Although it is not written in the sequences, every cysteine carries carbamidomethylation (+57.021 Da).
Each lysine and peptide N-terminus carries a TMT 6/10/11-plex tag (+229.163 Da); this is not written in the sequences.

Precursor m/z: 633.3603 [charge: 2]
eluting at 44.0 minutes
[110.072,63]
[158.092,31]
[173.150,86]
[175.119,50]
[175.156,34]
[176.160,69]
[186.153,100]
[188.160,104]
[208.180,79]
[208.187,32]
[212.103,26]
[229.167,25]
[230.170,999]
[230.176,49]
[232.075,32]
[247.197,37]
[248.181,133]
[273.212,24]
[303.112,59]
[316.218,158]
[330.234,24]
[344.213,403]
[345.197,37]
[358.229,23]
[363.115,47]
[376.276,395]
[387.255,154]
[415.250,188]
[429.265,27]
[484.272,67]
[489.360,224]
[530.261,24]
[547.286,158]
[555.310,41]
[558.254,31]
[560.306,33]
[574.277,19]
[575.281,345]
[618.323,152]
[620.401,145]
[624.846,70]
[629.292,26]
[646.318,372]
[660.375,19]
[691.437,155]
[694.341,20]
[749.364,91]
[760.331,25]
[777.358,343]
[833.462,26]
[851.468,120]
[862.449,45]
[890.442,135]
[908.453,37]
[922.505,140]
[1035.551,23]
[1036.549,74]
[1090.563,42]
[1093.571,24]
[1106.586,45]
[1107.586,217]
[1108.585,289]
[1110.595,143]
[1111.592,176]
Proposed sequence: NACAMLK, 99%
PTMs: only the fixed ones
Molecular formula: C48[13C]8H98N12[15N]2O14S2
Calculated mass: 1264.7037 Da
Mass error: +1.8 ppm
Matched intensity: 68%
Bonds covered: 6 of 6
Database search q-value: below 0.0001
From protein: GDP-fucose protein O-fucosyltransferase 1 (POFUT1, Q9H488)
Organism: Homo sapiens
Measured neutral mass: 1264.706 Da
Explained peaks: 376.276 y1, 489.360 y2, 620.401 y3, 691.437 y4, 851.468 y5, 922.505 y6, 344.213 b1, 415.250 b2, 575.281 b3, 646.318 b4, 777.358 b5, 890.442 b6, 558.254 b3-NH3, 629.292 b4-NH3, 760.331 b5-NH3, 316.218 a1, 387.255 a2, 547.286 a3, 618.323 a4, 749.364 a5, 862.449 a6, 624.846 prec-NH3^2+, 232.075 internal AC, 303.112 internal ACA, 363.115 internal CAM, 230.170 cleaved tag

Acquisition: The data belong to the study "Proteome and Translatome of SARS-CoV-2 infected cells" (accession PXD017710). Organism(s): Homo sapiens. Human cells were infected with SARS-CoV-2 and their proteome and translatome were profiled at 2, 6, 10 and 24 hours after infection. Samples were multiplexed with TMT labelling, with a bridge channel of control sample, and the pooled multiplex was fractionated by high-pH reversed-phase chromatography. Recorded for this sample: run type: fraction series; material: cells; fraction: 6. Peptides were generated by digestion with trypsin. Run on Q Exactive HF, fragmented with HCD.